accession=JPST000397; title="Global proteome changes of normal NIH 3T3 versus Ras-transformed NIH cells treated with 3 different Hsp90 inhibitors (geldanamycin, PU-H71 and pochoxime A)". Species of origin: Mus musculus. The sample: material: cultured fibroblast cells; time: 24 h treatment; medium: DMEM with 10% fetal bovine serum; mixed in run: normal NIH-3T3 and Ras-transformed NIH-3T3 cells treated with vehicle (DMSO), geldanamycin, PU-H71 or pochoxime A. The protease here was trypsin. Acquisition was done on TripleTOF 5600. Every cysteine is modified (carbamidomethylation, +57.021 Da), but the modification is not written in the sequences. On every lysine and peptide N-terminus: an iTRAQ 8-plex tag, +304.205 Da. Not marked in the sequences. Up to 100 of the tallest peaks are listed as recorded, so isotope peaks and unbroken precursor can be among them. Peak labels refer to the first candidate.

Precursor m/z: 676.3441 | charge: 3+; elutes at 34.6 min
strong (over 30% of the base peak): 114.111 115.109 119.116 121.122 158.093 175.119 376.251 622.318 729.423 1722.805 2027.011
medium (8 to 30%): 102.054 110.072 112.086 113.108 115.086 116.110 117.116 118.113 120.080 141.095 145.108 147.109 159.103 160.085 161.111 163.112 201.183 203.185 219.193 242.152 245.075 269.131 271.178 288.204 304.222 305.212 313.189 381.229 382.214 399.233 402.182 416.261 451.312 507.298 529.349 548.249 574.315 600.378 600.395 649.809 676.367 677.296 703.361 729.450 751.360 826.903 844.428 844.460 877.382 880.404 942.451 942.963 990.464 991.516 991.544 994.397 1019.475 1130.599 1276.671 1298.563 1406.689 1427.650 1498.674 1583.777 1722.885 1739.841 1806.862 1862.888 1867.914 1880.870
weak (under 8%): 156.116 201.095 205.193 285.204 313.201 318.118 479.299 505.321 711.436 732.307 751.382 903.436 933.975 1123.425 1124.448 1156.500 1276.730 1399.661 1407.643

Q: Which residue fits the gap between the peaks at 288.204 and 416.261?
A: gap=128.057; residue=glutamine (Q); residue mass=128.059

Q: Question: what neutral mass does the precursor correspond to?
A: The neutral mass is 2026.010 Da, from (m/z − 1.00728) × 3.

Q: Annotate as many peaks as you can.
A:
- 102.054: imm. E
- 112.086: imm. R-NH3
- 113.108: reporter
- 114.111: reporter
- 115.109: reporter
- 116.110: reporter
- 117.116: reporter
- 118.113: reporter
- 119.116: reporter
- 121.122: reporter
- 158.093: y1-NH3
- 175.119: y1
- 242.152: int(IQ)
- 271.178: y2-NH3
- 288.204: y2
- 305.212: tag ion
- 313.189: int(AIQ)
- 376.251: b1
- 399.233: y3-NH3
- 416.261: y3
- 479.299: a2
- 507.298: b2
- 529.349: y4
- 548.249: int(ERFD)
- 574.315: y9++
- 600.378: y5
- 622.318: b3
- 649.809: b8++
- 703.361: y11++
- 729.423: y6
- 751.360: b4
- 844.460: y7
- 880.404: b5
- 991.516: y8
- 1019.475: b6-NH3
- 1130.599: y9-NH3
- 1276.671: y10
- 1427.650: b9
- 1498.674: b10
- 1722.805: b12-NH3
- 1739.841: b12
- 2027.011: precursor

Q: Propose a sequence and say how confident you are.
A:
- AMDEERFDEAIQLR	very high

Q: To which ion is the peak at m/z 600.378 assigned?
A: What appears at m/z 600.378 is y5, namely the last 5 residues (AIQLR), charge 1+.

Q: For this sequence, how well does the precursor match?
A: Compared with the calculated m/z (676.3438), the error amounts to +0.4 ppm.

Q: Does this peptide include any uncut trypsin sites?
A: 1 missed: after R6.

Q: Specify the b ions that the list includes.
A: b1, b2, b3, b4, b5, b8, b9, b10 and b12.